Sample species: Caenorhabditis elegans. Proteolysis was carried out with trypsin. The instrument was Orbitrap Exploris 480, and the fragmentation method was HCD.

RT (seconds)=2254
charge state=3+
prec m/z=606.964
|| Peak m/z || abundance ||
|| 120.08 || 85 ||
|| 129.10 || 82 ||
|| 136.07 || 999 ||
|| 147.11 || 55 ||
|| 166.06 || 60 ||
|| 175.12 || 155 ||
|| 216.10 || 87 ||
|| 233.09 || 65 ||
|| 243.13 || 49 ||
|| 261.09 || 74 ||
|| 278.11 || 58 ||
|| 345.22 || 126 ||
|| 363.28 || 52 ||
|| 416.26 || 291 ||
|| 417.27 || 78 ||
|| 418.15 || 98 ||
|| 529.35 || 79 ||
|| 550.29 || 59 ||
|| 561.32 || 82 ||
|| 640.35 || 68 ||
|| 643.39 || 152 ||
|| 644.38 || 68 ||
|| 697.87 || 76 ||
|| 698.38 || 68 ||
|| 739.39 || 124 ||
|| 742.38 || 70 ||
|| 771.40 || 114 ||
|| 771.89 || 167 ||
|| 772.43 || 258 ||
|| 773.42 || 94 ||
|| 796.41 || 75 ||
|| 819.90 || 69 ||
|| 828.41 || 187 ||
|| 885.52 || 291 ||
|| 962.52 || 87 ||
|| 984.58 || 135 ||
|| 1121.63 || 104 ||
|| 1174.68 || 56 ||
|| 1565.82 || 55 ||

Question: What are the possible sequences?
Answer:
* YNM[+15.9949]DSAHVLENIAVAR, probability 99%

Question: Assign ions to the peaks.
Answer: 136.07 [Imm-Y] | 416.26 [y4] | 885.52 [y8] | 772.43 [y7] | 828.41 [y15^2] | 175.12 [y1] | 643.39 [y6] | 984.58 [y9] | 345.22 [y3] | 739.39 [y14-CH4SO^2] | 771.40 [y14^2] | 1121.63 [y10] | 418.15 [b7^2] | 561.32 [y10^2] | 529.35 [y5] | 697.87 [y13^2] | 796.41 [y15-CH4SO^2] | 261.09 [b2-NH3] | 819.90 [y15-NH3^2] | 640.35 [y12^2] | 278.11 [b2] | 1174.68 [y11-H2O] | 243.13 [int(LE)]

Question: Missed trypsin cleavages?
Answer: No missed sites.